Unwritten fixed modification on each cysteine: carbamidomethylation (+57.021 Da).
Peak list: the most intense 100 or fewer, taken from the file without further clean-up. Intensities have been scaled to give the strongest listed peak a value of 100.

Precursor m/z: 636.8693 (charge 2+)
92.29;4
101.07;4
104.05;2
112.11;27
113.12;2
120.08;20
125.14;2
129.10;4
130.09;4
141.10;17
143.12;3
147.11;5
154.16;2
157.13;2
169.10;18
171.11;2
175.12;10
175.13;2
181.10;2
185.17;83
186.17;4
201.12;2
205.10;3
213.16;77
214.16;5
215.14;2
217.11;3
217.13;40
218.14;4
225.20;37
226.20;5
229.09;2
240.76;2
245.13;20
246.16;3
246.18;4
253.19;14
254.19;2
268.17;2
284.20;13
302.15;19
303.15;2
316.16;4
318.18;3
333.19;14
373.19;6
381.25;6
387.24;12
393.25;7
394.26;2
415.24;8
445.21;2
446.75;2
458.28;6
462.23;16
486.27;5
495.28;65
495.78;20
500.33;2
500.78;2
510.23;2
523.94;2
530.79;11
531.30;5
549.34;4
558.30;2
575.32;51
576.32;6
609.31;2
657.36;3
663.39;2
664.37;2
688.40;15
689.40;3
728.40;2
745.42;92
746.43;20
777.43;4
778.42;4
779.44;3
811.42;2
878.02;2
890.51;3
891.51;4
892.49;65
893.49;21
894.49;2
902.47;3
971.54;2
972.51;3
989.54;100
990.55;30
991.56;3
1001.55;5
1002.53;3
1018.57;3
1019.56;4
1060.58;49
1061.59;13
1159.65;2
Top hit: LVAPFGILESAR
How sure: 0.99
Formula: C59H97N15O16
Assignments:
m/z 120.08: immonium F
m/z 141.10: internal AP-CO
m/z 143.12: internal VA-CO
m/z 169.10: internal AP
m/z 171.11: internal VA
m/z 175.12: y1+
m/z 185.17: a2+
m/z 186.17: a2+ isotope
m/z 205.10: internal FG
m/z 213.16: b2+
m/z 214.16: b2+ isotope
m/z 217.13: internal PF-CO
m/z 218.14: internal PF-CO isotope
m/z 245.13: internal PF
m/z 246.16: y2+
m/z 268.17: internal VAP
m/z 284.20: b3+
m/z 302.15: internal PFG
m/z 303.15: internal PFG isotope
m/z 316.16: y3-NH3+
m/z 318.18: internal FGI
m/z 333.19: y3+
m/z 373.19: internal APFG
m/z 381.25: b4+
m/z 415.24: internal VAPF
m/z 446.75: y8++
m/z 462.23: y4+
m/z 486.27: y9-H2O++
m/z 495.28: y9++
m/z 495.78: y9++ isotope
m/z 530.79: y10++
m/z 531.30: y10++ isotope
m/z 575.32: y5+
m/z 576.32: y5+ isotope
m/z 657.36: internal PFGILE
m/z 688.40: y6+
m/z 745.42: y7+
m/z 746.43: y7+ isotope
m/z 892.49: y8+
m/z 893.49: y8+ isotope
m/z 971.54: y9-H2O+
m/z 972.51: y9-NH3+
m/z 989.54: y9+
m/z 990.55: y9+ isotope
m/z 991.56: y9+ 2nd isotope
m/z 1060.58: y10+
m/z 1061.59: y10+ isotope
m/z 1159.65: y11+

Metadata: The sample was obtained from Fusarium graminearum. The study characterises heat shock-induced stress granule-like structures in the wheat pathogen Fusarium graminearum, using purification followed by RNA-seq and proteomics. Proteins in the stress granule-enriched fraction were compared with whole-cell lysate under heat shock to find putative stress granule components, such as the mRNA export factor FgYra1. Recorded for this sample: extract: stress granule-enriched fraction. The sample was digested using trypsin. The mass spectrometer used for acquisition was Q Exactive.